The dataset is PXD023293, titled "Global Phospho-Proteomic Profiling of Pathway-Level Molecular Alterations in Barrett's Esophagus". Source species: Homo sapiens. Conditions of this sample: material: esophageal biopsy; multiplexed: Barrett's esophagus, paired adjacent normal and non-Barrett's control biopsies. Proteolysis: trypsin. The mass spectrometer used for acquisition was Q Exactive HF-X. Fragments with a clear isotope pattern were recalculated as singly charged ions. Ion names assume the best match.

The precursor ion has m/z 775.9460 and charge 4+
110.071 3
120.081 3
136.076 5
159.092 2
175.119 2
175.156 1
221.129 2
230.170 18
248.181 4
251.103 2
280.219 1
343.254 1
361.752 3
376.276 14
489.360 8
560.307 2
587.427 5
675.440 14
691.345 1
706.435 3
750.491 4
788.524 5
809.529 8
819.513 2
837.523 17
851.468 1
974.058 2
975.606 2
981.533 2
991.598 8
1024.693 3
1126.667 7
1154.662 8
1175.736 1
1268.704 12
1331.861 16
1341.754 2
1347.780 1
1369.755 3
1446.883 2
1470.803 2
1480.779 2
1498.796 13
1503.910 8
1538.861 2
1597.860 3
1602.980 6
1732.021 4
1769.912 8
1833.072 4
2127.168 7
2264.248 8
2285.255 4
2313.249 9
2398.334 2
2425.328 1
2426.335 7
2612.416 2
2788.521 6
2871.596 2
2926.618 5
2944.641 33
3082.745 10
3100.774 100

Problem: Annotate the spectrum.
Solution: y(1) = 376.28, y(2) = 489.36, y(3) = 675.44, y(4) = 788.52, y(6) = 1331.86, y(7) = 1446.88, y(8) = 1503.91, y(9) = 1602.98, y(10) = 1732.02, y(11) = 1833.07, y(12)(2+) = 974.06, y(15) = 2264.25, b(1) = 587.43, b(2) = 750.49, b(3) = 837.52, b(5) = 991.60, b(6) = 1154.66, b(7) = 1268.70, b(8) = 1369.76, b(9) = 1498.80, b(10) = 1597.86, b(12) = 1769.91, b(13) = 2127.17, b(14) = 2313.25, b(15) = 2426.34, b(16) = 2612.42, b(3)-H2O = 819.51, b(9)-H2O = 1480.78, a(3) = 809.53, a(6) = 1126.67, a(8) = 1341.75, a(9) = 1470.80, a(14) = 2285.26, a(15) = 2398.33, prec = 3100.77, internal-YS = 251.10, immonium Y = 136.08, immonium W = 159.09, whole tag = 230.17

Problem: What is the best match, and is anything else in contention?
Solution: [TMT6plex]-K[TMT6plex]YSPGYNTEVGDK[TMT6plex]WIWLK[TMT6plex] - very high

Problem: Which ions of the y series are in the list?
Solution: y1, y2, y3, y4, y6, y7, y8, y9, y10, y11, y12 and y15.

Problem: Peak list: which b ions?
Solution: b1, b2, b3, b5, b6, b7, b8, b9, b10, b12, b13, b14, b15 and b16.

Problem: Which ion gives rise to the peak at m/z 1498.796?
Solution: It is b(9) at m/z 1498.796: the first 9 residues (KYSPGYNTE), charge 1+.

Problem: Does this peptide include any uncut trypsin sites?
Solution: Number missed: 2, directly after K1 and K13.